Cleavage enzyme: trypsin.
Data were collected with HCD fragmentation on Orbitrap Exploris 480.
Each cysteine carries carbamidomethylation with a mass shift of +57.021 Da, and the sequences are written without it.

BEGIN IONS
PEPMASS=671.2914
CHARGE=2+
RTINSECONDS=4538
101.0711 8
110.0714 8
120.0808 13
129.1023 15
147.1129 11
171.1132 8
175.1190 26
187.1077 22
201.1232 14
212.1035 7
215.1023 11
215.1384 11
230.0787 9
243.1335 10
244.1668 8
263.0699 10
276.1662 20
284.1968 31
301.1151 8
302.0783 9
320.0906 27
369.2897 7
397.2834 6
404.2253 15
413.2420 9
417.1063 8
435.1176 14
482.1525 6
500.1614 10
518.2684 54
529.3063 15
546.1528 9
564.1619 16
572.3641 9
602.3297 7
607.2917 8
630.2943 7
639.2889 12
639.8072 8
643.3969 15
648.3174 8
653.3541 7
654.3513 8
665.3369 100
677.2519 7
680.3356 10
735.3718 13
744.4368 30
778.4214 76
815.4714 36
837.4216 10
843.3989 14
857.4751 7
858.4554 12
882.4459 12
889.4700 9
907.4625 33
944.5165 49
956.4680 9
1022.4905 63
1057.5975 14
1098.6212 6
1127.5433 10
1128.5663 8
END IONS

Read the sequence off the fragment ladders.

The precursor is at m/z 671.2914, its charge is 2+, and its neutral mass is 1340.568 Da.

y series, read from the C-terminus, beginning at water plus a proton (19.018):
y1 175.1190: +156.1012 = R
y2 276.1662: +101.0472 = T
y3 404.2253: +128.0591 = Q
y4 518.2684: +114.0431 = N
y5 665.3369: +147.0685 = F
y6 778.4214: +113.0845 = L/I
y7 907.4625: +129.0411 = E
y8 1022.4905: +115.0280 = D
Step from the last y ion to MH+: 319.09 = unidentified residues

b series | from N-terminus | start H+ (1.007):
b 320.0906: +319.0833 = unidentified residues
b 435.1176: +115.0270 = D
b 564.1619: +129.0443 = E

Putting the steps together: [319.0833]DELFNQTR. This is not a full sequence. I and L are not distinguished.

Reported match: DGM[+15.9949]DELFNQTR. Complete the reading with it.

319.0833: DGM[+15.9949], 319.084 by calculation
The peptide's calculated mass is 1340.567 Da.

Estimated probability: 0.99
Ions assigned: y5 at 665.34; y6 at 778.42; y8 at 1022.49; y4 at 518.27; y7 at 907.46; b3 at 320.09; y1 at 175.12; y2 at 276.17; b5 at 564.16; y3 at 404.23; b4 at 435.12; F immonium at 120.08; precursor-CH4SO(2+) at 639.29; internal-EL-CO at 215.14; b5-CH4SO at 500.16; internal-EL at 243.13; internal-M[+15.9949]D at 263.07; b5-H2O at 546.15; b3-H2O at 302.08; Q immonium at 101.07; b4-H2O at 417.11